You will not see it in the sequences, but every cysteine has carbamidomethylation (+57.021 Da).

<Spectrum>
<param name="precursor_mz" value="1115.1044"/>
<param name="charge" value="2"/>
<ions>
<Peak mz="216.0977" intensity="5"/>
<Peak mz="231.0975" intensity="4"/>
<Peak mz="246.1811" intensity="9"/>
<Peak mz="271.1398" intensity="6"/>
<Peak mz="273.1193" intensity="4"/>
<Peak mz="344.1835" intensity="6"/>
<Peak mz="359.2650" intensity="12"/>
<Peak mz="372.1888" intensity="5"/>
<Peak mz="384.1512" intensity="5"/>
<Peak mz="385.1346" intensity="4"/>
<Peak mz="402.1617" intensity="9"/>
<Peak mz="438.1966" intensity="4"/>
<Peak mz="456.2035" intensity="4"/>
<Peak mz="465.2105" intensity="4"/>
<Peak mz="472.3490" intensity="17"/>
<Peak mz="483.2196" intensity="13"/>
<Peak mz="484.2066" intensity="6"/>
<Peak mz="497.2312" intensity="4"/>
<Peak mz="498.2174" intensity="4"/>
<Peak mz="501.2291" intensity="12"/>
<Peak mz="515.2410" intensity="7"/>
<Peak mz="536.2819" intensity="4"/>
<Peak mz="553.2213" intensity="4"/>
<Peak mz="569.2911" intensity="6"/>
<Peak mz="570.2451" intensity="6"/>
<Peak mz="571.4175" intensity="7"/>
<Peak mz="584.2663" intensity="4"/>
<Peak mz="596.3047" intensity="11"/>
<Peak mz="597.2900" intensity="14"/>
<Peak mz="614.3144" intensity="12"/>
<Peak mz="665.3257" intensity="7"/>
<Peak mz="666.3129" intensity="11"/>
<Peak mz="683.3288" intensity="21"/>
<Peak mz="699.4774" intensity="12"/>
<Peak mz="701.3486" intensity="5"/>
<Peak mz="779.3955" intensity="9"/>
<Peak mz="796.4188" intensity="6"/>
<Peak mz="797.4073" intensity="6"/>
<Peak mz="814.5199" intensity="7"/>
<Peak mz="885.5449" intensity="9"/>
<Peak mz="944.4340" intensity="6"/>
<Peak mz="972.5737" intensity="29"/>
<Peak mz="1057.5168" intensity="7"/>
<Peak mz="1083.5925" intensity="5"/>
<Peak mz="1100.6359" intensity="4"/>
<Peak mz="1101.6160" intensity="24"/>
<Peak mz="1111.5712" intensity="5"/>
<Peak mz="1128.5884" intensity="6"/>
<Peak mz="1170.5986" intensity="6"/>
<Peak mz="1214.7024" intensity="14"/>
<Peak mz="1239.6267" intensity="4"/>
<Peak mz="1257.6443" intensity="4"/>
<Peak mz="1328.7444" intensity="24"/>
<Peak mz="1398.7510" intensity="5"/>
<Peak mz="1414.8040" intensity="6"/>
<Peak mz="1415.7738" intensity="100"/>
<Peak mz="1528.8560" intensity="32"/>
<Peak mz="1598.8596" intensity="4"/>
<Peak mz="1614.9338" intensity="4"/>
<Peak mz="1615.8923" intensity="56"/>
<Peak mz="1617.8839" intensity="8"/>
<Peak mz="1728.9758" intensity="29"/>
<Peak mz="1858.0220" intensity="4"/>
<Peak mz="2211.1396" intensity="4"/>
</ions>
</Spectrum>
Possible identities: {"VGNTELSISNLQ(+0.98)SADQVLLVK": "99%"}
Modifications: deamidation on Q12; Formula: C96H165N25O35; Monoisotopic mass: 2228.1900 Da; Precursor mass error: +1.9 ppm; Bonds covered: 16 of 20; Species: Flavobacterium johnsoniae; Precursor neutral mass: 2228.194 Da; Residues the ladder does not order: V1-N3, A14-D15, V20-K21
Peak assignments:
1415.7738  y13
1615.8923  y15
1528.8560  y14
972.5737  y9
1728.9758  y16
1328.7444  y12
1101.6160  y10
683.3288  b7-H2O
472.3490  y4
1214.7024  y11
597.2900  b6-NH3
483.2196  b5-H2O
359.2650  y3
699.4774  y6
614.3144  b6
501.2291  b5
596.3047  b6-H2O
402.1617  internal GNTE
246.1811  y2
885.5449  y8
571.4175  y5
484.2066  b5-NH3
271.1398  b3
344.1835  internal TEL
797.4073  b8-NH3
796.4188  b8-H2O
1128.5884  b11
372.1888  b4
1398.7510  y13-NH3
701.3486  b7
1111.5712  b11-NH3
216.0977  internal NT
1598.8596  y15-NH3
273.1193  internal GNT
1239.6267  b12-H2O
231.0975  internal TE
1257.6443  b12
1858.0220  y17

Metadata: The sample is from Flavobacterium johnsoniae. Recorded for this sample: strain: CJ1827 (streptomycin-resistant derivative of ATCC 17061); material: cell lysate; medium: Casitone Yeast Extract (CYE); extract: anti-GFP co-immunoprecipitation after DSSO cross-linking. The digestion used trypsin. Run on Q Exactive Plus. The peak lists were processed by MaxQuant, which moves fragments of known charge to their 1+ m/z.